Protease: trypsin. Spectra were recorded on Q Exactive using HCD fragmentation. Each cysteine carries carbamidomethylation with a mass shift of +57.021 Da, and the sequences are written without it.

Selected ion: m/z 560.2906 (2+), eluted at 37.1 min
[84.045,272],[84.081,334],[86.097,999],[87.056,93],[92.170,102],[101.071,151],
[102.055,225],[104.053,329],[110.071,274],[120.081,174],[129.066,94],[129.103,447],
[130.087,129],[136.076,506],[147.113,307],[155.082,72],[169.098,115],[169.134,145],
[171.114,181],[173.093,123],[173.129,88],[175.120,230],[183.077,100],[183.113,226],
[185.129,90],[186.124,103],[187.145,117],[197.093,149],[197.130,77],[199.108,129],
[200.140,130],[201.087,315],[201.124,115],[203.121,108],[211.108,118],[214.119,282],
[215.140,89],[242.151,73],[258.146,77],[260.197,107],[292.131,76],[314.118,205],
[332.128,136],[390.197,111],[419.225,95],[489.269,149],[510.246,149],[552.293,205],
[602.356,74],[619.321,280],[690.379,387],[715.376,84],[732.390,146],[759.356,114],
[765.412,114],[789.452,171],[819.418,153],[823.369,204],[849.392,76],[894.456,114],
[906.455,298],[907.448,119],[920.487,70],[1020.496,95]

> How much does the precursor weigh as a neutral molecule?
Applying (m/z − 1.00728) × 2 yields 1118.567 Da.

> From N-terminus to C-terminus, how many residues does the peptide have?
Length: 10 residues.

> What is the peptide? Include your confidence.
VNSSLSDELR 99%

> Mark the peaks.
175.120 -> y1, 732.390 -> y6, 819.418 -> y7, 906.455 -> y8, 1020.496 -> y9, 214.119 -> b2, 197.093 -> b2-17, 186.124 -> a2, 84.045 -> imm(E-18), 86.097 -> imm(L/I), 87.056 -> imm(N), 102.055 -> imm(E)

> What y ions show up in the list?
y1, y6, y7, y8 and y9.

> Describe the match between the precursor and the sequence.
The m/z should be 560.2857 in theory, so the error is +8.8 ppm.

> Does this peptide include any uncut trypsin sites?
No.